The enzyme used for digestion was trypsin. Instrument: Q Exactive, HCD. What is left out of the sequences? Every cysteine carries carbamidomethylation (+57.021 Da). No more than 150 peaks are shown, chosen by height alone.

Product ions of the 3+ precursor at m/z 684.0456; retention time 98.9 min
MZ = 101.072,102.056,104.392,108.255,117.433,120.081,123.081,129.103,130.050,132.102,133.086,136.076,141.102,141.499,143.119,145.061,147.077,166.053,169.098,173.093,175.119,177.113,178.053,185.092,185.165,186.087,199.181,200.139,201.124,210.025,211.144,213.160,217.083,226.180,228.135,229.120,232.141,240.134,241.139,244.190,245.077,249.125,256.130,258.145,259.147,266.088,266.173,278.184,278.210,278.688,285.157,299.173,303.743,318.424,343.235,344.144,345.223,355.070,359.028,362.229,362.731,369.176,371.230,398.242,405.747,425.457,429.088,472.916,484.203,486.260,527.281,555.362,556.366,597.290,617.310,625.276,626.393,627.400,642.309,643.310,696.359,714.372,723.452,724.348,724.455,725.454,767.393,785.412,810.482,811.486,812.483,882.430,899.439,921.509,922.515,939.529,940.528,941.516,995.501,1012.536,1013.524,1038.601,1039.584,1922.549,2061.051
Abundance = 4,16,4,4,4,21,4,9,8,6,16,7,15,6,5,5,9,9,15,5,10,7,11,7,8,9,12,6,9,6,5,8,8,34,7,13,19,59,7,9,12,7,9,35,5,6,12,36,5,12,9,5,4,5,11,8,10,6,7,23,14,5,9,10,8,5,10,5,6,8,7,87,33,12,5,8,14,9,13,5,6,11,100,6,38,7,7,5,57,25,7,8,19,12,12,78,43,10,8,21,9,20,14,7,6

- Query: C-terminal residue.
  That is arginine (R).

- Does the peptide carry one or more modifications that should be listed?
  Negative.

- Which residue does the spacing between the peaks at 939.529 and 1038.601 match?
  Between the peaks lies a gap of 99.072, matching valine (V), for which the residue mass is 99.068.

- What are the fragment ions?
  y1 +R 175.12 | y2 +G 232.14 | y3 +I 345.22 | y5 +PL 555.36 | y5++ 278.18 | y6 +A 626.39 | y7 +P 723.45 | y7++ 362.23 | y8 +S 810.48 | y8++ 405.75 | y9 +E 939.53 | y10 +V 1038.60 | b2 +GS 145.06 | b3 +L 258.15 | b4 +L 371.23 | b5 +D 486.26 | b7 +EV 714.37 | b8 +A 785.41 | b9 +N 899.44 | b10 +L 1012.54 | y9-H2O 921.51 | b3-H2O 240.13 | b6-H2O 597.29 | b7-H2O 696.36 | b8-H2O 767.39 | b9-NH3 882.43 | b10-NH3 995.50 | a4 343.24 | int. PA-CO 141.10 | int. PA 169.10 | int. SP 185.09 | int. LV-CO 185.17 | int. AN 186.09 | int. NL-CO 200.14 | int. SL 201.12 | int. PL 211.14 | int. LV 213.16 | int. ES 217.08 | int. NL 228.14 | int. LD 229.12 | int. DE 245.08 | int. SPA 256.13 | int. VAN 285.16 | int. ANL 299.17 | int. DEV 344.14 | int. VANL 398.24 | imm E 102.06 | b3-H2O iso1 241.14 | b3 iso1 259.15 | y5++ iso1 278.69 | y7++ iso1 362.73 | y5 iso1 556.37 | y6 iso1 627.40 | y7 iso1 724.46 | y7 iso2 725.45 | y8 iso1 811.49 | y8 iso2 812.48 | y9-H2O iso1 922.52 | y9 iso1 940.53

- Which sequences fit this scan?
  GSLLDEVANLVESPAPLIGR (99%)

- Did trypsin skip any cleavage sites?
  No missed sites.

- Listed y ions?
  y1, y2, y3, y5, y6, y7, y8, y9 and y10.

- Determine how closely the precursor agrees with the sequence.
  The mass error is +2.1 ppm, as the calculated m/z is 684.0441.

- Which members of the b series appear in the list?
  b2, b3, b4, b5, b7, b8, b9 and b10.